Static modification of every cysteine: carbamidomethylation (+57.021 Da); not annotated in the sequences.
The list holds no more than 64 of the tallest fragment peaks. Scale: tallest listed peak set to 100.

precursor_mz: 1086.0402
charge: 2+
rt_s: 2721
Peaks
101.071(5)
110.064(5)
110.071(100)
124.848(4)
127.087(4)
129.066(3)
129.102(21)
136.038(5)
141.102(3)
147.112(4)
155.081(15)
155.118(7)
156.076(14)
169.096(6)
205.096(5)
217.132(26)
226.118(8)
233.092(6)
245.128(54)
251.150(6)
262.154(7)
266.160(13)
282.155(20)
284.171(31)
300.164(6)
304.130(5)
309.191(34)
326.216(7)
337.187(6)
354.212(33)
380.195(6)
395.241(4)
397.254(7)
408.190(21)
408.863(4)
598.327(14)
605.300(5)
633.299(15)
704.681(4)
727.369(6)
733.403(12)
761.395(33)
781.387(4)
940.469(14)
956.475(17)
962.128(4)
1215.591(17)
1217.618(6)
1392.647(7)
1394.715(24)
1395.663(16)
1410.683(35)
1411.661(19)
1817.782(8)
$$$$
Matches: unassigned
Neutral mass: 2170.066 Da

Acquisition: Cleavage enzyme: trypsin. The peptide ions were fragmented by HCD; the mass spectrometer was Q Exactive.